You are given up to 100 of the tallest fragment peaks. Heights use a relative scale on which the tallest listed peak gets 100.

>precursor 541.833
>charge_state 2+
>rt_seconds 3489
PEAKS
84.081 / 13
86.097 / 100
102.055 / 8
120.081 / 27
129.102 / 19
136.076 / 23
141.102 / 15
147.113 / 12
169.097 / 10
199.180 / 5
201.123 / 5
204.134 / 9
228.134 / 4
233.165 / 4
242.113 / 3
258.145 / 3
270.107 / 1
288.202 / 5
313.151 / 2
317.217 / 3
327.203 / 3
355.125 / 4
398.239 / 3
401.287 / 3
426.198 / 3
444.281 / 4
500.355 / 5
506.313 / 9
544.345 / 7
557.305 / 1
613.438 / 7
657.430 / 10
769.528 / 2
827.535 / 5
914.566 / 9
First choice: APSGLLGGLLGK (confidence 99%)
Modifications: none | Calculated monoisotopic mass: 1081.6495 Da | Matched intensity: 67% | Bonds covered: 9 of 11 | Observed mass: 1081.651 Da | Cleavage: one end was not made by the enzyme | Order not fixed by the main ion series: G7-L9
Fragment matches: 86.097 -> imm(L/I) | 129.102 -> y1-H2O | 141.102 -> a2 | 84.081 -> imm(K-NH3) | 147.113 -> y1 | 169.097 -> b2 | 657.430 -> y7 | 914.566 -> y10 | 204.134 -> y2 | 506.313 -> y11^2 | 544.345 -> y6 | 827.535 -> y9 | 228.134 -> a3 | 242.113 -> internal PSG | 317.217 -> y3 | 258.145 -> internal SGL | 313.151 -> b4

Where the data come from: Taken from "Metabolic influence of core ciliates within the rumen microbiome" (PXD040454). In terms of species, the sample is from Capra hircus. Genome-centric metaproteomics of rumen fluid from lactating cattle and goats fed a control diet or a diet supplemented with corn oil and wheat starch, to describe the metabolic niches of rumen protozoa (ciliates) relative to bacteria and their link to methane emission. This dataset holds goat rumen fluid metaproteomes. Protein digestion was performed with trypsin. Instrument used: Q Exactive HF.